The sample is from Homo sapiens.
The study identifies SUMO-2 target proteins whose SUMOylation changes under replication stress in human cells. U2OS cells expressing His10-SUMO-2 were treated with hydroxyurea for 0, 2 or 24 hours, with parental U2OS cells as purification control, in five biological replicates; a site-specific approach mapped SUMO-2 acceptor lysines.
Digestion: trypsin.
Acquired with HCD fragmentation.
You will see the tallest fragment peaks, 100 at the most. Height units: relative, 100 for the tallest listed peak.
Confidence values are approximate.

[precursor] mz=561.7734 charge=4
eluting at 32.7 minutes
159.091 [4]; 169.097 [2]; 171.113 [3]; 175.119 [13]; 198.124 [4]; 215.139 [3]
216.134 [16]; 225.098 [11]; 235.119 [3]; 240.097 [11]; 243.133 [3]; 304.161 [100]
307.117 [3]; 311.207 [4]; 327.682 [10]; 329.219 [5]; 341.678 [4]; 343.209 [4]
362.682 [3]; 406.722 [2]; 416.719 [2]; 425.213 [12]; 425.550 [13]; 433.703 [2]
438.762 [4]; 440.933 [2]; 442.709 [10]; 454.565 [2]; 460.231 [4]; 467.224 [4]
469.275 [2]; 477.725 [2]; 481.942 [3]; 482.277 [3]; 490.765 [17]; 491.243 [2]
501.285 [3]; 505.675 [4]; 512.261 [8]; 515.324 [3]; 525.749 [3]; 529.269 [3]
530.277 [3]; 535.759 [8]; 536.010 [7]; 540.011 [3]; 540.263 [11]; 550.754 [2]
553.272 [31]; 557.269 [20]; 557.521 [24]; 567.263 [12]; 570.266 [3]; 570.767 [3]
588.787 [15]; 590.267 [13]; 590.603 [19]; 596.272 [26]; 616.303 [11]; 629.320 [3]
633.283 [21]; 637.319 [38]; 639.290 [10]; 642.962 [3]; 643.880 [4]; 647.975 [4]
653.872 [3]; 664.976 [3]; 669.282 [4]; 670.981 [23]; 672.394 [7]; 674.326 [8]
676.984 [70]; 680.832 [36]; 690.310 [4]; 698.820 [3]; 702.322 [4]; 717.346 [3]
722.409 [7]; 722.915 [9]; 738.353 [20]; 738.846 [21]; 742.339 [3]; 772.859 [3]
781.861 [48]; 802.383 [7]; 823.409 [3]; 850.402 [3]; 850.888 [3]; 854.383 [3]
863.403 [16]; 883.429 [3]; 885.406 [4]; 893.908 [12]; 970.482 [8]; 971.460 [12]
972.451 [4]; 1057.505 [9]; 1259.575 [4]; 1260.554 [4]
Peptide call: SKLESHSDSPAWSLSGRDER 0.99
Mods: none
Calculated monoisotopic mass: 2243.0567 Da
Intensity explained: 63%
Cleavages seen: 16 of 19
Measured neutral mass: 2243.064 Da
Stretches of unproven order: L14-G16, R17-D18
Ions assigned:
y2: 304.161
y18(3+): 676.984
y14(2+): 781.861
y11(2+): 637.319
y12(2+): 680.832
y9(2+): 553.272
y16(3+): 596.272
p-NH3(4+): 557.521
b16(3+): 557.269
y13(2+): 738.353
b2: 216.134
y10(2+): 588.787
y11(3+) iso1: 425.550
y1: 175.119
y11(3+): 425.213
b9: 971.460
y16(2+): 893.908
y15(3+): 567.263
internal SH: 225.098
y17(3+): 639.290
b8(2+): 442.709
b3: 329.219
immonium W: 159.091
b2-H2O: 198.124
y16-NH3(2+): 885.406
y6-NH3: 702.322
b3-H2O: 311.207
b6(2+): 341.678
y8(2+): 460.231
internal LESH: 467.224
y14-H2O(2+): 772.859
b10-H2O(2+): 525.749
internal LE-CO: 215.139
b11(2+) iso1: 570.767
internal LE: 243.133
b11(2+): 570.266
y15(2+): 850.402
y19(4+): 540.011
y7(2+): 416.719
b8-H2O(2+): 433.703
internal PA: 169.097